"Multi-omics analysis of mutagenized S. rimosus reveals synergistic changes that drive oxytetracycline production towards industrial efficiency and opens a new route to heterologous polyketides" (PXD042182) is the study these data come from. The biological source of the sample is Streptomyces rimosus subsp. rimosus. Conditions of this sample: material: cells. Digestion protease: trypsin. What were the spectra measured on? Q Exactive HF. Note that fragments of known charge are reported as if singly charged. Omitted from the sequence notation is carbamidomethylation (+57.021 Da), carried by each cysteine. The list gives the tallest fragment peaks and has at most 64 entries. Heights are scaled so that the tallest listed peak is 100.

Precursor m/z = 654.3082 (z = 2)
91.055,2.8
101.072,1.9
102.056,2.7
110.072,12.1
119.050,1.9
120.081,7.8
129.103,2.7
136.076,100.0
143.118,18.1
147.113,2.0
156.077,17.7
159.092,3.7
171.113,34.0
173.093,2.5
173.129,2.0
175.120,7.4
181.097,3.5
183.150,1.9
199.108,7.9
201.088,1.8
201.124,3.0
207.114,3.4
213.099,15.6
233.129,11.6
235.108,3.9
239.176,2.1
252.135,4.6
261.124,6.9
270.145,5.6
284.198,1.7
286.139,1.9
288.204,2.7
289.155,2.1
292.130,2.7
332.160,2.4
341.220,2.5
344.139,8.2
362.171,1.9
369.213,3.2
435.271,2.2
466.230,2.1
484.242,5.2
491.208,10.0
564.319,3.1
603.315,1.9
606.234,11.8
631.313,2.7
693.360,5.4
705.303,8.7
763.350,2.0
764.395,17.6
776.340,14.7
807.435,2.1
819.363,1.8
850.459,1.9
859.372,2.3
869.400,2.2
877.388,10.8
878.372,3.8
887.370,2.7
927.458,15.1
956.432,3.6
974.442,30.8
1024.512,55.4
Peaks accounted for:
156.077	y1+ +H
213.099	y2+ +G
344.139	y3+ +M
491.208	y4+ +F
606.234	y5+ +D
705.303	y6+ +V
776.340	y7+ +A
877.388	y8+ +T
974.442	y9+ +P
171.113	b2+ +GL
603.315	b6+
859.372	y8-H2O+
956.432	y9-H2O+
143.118	a2+
173.093	TA internal
181.097	PT-H2O internal
199.108	PT internal
233.129	YP-CO internal
252.135	PTA-H2O internal
261.124	YP internal
270.145	PTA internal
286.139	AVD internal
362.171	YPT internal
369.213	PTAV internal
484.242	PTAVD internal
631.313	PTAVDF internal
110.072	Imm-H
120.081	Imm-F
136.076	Imm-Y
Proposed sequence: GLYPTAVDFMGH 99%
PTMs: none; Intensity explained: 68%; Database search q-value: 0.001; Protein: Major membrane protein I (mmpI2, A0ABY3YUV1); Observed mass: 1306.602 Da; Peptide ends: one end was not made by the enzyme; Stretches of unproven order: G1-L2